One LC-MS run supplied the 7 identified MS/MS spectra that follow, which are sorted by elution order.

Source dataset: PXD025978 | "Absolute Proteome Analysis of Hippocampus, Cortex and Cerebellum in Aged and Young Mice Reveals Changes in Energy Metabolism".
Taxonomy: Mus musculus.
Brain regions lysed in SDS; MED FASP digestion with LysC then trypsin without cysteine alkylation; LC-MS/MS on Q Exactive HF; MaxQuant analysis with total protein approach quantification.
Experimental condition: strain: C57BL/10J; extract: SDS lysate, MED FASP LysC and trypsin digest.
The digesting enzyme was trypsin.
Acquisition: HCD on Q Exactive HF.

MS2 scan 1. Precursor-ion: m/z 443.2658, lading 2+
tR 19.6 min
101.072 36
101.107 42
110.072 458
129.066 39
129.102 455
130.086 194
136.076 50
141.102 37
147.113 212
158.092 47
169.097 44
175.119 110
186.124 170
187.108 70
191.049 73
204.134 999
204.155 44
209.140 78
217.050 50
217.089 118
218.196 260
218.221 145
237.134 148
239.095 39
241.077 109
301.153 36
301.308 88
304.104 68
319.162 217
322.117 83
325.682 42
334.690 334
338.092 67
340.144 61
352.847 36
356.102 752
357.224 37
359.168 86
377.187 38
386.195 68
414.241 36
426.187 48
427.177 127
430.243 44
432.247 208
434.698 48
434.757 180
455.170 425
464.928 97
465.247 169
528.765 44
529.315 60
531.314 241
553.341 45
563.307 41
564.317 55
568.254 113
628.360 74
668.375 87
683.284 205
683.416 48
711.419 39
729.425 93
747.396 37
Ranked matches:
1) RSIPVSAR (confidence 90%)
Labelled peaks: [(158.092, "y1-NH3"), (175.119, "y1"), (357.224, "b3"), (414.241, "y4-H2O"), (434.757, "p-NH3++"), (529.315, "y5"), (553.341, "b5"), (683.416, "a7"), (711.419, "b7"), (729.425, "y7")]
Likely co-fragmented peptide: DCHVIDGK/2 at m/z 443.71, with y1 147.113, y2 204.134, y3 319.162, b3 356.102, y4 432.247, b4 455.170, y5 531.314, b5 568.254, y6 668.375, b6 683.284

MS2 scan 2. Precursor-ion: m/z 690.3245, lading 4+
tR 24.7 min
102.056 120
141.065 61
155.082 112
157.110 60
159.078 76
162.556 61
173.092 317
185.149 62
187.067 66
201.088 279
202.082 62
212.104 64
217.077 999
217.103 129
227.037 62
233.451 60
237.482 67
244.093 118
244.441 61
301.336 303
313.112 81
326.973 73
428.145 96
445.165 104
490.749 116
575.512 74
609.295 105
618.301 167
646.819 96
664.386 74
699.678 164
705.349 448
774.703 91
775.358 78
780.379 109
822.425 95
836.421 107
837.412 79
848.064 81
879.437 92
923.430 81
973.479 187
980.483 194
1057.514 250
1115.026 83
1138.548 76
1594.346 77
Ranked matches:
1) AESNQDPAPRSQGQGPGTGSGDTYRPK (confidence 90%)
Labelled peaks: [(102.056, "imm E"), (173.092, "a2"), (201.088, "b2"), (202.082, "internal GSG"), (212.104, "internal GPG"), (445.165, "internal SNQD"), (490.749, "y9++"), (609.295, "y12-H2O++"), (618.301, "y12++"), (646.819, "y13++"), (664.386, "y5"), (705.349, "y21+++"), (836.421, "y7"), (973.479, "y19++"), (980.483, "y9"), (1057.514, "y21++"), (1115.026, "y22++"), (1138.548, "y11")]

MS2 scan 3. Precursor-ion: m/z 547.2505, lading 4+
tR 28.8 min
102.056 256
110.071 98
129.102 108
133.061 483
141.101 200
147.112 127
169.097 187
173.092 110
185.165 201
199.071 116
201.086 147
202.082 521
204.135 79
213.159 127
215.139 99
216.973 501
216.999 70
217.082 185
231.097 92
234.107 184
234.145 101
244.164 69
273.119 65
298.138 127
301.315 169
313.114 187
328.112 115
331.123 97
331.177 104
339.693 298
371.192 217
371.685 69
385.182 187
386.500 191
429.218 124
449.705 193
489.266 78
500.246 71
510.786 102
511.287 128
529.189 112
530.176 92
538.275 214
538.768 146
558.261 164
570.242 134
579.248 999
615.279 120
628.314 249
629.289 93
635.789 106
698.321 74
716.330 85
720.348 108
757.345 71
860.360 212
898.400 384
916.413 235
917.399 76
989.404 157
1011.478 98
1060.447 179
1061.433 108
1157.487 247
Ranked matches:
1) GRSQEGTAEIPAECQEEHSK (confidence 99%)
Labelled peaks: [(102.056, "imm E"), (110.071, "imm H"), (129.102, "y1-H2O"), (141.101, "internal PA-CO"), (147.112, "y1"), (169.097, "internal PA"), (173.092, "internal TA"), (201.086, "internal AE"), (234.145, "y2"), (298.138, "internal PAE"), (385.182, "b8-H2O++"), (386.500, "y10+++"), (429.218, "b4"), (449.705, "b9-H2O++"), (500.246, "y4"), (558.261, "b5"), (570.242, "y10-H2O++"), (579.248, "y10++"), (615.279, "b6"), (629.289, "y5"), (635.789, "y11++"), (698.321, "b7-H2O"), (716.330, "b7"), (757.345, "y6"), (860.360, "y7"), (898.400, "b9-H2O"), (916.413, "b9"), (989.404, "y8"), (1011.478, "b10-H2O"), (1157.487, "y10")]

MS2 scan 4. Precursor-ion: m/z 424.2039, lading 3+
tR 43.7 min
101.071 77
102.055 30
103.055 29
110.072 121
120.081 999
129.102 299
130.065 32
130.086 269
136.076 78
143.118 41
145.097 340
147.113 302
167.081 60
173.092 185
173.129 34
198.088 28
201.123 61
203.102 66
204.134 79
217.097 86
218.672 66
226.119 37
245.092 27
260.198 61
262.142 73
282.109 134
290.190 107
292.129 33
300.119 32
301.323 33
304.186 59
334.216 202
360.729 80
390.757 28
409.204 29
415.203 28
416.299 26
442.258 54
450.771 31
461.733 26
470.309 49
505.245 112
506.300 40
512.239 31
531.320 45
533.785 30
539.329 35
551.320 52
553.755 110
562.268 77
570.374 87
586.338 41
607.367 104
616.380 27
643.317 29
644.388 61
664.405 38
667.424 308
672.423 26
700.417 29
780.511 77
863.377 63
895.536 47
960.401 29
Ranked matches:
1) FNSGNRWFDK (confidence 99%)
Labelled peaks: [(120.081, "imm F"), (129.102, "y1-H2O"), (130.086, "y1-NH3"), (147.113, "y1"), (245.092, "b2-NH3"), (262.142, "y2"), (409.204, "y3"), (415.203, "internal SGNR"), (461.733, "y7++"), (505.245, "b8++"), (553.755, "y9-NH3++"), (562.268, "y9++")]

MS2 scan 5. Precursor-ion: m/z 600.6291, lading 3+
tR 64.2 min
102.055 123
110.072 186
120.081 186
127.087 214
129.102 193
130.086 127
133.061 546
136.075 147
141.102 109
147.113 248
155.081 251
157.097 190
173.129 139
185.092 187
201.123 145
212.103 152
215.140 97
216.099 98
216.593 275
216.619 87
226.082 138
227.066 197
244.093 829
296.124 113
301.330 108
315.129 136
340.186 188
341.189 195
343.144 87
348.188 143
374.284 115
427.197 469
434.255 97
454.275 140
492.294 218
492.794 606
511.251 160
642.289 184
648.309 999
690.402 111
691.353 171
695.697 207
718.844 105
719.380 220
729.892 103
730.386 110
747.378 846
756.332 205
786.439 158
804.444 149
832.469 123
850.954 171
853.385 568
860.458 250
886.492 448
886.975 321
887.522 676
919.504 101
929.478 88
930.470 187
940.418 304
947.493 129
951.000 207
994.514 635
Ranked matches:
1) RNFTEVLSPNMYNSK (confidence 99%)
Labelled peaks: [(102.055, "imm E"), (120.081, "imm F"), (129.102, "y1-H2O"), (130.086, "y1-NH3"), (136.075, "imm Y"), (147.113, "y1"), (343.144, "internal PNM"), (348.188, "y3"), (427.197, "y7++"), (511.251, "y4"), (642.289, "y5"), (648.309, "b5"), (719.380, "a6"), (747.378, "b6"), (756.332, "y6"), (832.469, "a7"), (853.385, "y7"), (860.458, "b7"), (919.504, "a8"), (929.478, "b8-H2O"), (930.470, "b8-NH3"), (940.418, "y8"), (947.493, "b8")]

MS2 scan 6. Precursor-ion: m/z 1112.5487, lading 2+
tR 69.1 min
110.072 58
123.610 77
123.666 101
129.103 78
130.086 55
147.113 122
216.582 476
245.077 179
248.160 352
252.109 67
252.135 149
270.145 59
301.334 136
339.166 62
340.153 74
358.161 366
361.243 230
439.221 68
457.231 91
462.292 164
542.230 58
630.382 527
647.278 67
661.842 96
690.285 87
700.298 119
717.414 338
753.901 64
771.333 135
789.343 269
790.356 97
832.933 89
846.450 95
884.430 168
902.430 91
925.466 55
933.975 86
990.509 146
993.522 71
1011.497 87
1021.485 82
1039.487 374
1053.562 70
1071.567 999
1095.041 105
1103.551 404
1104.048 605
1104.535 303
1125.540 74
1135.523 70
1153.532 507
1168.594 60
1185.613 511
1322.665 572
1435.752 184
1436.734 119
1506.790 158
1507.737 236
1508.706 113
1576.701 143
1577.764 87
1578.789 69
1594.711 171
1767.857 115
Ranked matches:
1) EDLVCSAALHNPQESPATLTK (confidence 99%)
Labelled peaks: [(110.072, "imm H"), (129.103, "y1-H2O"), (130.086, "y1-NH3"), (147.113, "y1"), (245.077, "b2"), (248.160, "y2"), (252.109, "internal HN"), (252.135, "internal PAT-H2O"), (270.145, "internal PAT"), (340.153, "b3-H2O"), (358.161, "b3"), (361.243, "y3"), (439.221, "b4-H2O"), (457.231, "b4"), (462.292, "y4"), (542.230, "b5-H2O"), (630.382, "y6"), (647.278, "b6"), (661.842, "y12++"), (700.298, "b7-H2O"), (717.414, "y7"), (753.901, "y14++"), (771.333, "b8-H2O"), (789.343, "b8"), (832.933, "y16++"), (846.450, "y8"), (884.430, "y17++"), (902.430, "b9"), (925.466, "y18-NH3++"), (933.975, "y18++"), (990.509, "y19++"), (1011.497, "a10"), (1021.485, "b10-H2O"), (1039.487, "b10"), (1053.562, "y10-H2O"), (1071.567, "y10"), (1103.551, "p-H2O++"), (1104.048, "p-NH3++"), (1125.540, "a11"), (1135.523, "b11-H2O"), (1153.532, "b11"), (1168.594, "y11-NH3"), (1185.613, "y11"), (1322.665, "y12"), (1435.752, "y13"), (1506.790, "y14"), (1576.701, "b15-H2O"), (1594.711, "b15"), (1767.857, "y17")]

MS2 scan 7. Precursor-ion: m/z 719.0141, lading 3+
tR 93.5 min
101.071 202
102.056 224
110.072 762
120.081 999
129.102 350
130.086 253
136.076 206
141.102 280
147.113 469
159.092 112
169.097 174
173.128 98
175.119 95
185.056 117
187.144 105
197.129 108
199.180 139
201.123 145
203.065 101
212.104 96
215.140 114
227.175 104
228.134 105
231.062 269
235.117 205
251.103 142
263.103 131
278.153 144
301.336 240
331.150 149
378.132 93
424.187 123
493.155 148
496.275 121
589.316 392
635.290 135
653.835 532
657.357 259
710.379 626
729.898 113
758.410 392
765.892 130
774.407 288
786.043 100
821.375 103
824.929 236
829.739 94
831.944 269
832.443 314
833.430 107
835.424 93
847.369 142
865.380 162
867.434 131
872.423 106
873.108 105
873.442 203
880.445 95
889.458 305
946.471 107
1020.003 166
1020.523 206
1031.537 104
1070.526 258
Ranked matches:
1) DDFDFGTMSHVIRGTVVMK (confidence 90%)
Labelled peaks: [(110.072, "imm H"), (120.081, "imm F"), (129.102, "y1-H2O"), (130.086, "y1-NH3"), (147.113, "y1"), (203.065, "a2"), (231.062, "b2"), (278.153, "y2"), (378.132, "b3"), (493.155, "b4"), (729.898, "y13++"), (758.410, "y14++"), (831.944, "y15++"), (832.443, "y15++ iso1"), (880.445, "y16-H2O++"), (889.458, "y16++")]